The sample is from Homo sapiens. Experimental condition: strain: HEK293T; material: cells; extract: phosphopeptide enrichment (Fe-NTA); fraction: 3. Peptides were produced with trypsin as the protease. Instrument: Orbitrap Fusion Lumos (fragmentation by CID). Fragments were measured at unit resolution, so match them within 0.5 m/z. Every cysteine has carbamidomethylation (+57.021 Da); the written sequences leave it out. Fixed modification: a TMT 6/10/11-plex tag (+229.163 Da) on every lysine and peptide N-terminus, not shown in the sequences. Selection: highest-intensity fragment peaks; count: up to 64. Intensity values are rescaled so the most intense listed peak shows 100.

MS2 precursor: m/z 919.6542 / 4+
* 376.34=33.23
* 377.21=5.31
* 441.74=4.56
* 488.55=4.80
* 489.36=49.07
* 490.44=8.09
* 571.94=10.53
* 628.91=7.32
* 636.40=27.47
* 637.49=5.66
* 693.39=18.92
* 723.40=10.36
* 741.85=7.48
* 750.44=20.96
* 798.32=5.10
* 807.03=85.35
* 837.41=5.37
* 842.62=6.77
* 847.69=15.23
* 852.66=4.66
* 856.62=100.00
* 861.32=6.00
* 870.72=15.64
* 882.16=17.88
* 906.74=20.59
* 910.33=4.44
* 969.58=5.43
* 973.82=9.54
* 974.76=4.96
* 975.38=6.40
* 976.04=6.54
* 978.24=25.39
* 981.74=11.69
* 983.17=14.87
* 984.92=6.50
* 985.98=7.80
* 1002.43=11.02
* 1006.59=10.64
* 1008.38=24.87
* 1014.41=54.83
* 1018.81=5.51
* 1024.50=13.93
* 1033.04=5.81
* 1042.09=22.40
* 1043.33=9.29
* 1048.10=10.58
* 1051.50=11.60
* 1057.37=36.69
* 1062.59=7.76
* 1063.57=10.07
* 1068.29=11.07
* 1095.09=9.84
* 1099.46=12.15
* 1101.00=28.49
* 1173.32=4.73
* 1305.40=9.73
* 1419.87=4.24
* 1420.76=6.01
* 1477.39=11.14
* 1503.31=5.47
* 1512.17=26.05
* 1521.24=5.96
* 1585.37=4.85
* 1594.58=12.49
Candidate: EGHSLEMENENLVENGADS[+79.9663]DEDDNSFLK (confidence 95%)
Chemical formula: C143[13C]8H234N37[15N]2O63PS | Calculated monoisotopic mass: 3674.5973 Da | Error: -2.6 ppm | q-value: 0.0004 | Protein: LIM domain and actin-binding protein 1 (LIMA1, Q9UHB6) | Protein positions: 668-695 | Species: Homo sapiens | Observed mass: 3674.588 Da
Peak labels: b13++ = 856.62, b12++ = 807.03, y2 = 489.36, y1 = 376.34, y3 = 636.40, b15++ = 978.24, b17++ = 1042.09, b11++ = 750.44, b10++ = 693.39, y15++ = 983.17, b26++ or b12-H2O = 1594.58, b18++ = 1099.46, b24++ = 1477.39, b16++ = 1006.59, b8++ = 571.94, y4 = 723.40, b21++ = 1305.40, y2 M+1 = 490.44, b9++ = 628.91, y13++ = 861.32, y3 M+1 = 637.49, y5 = 837.41, b6++ = 441.74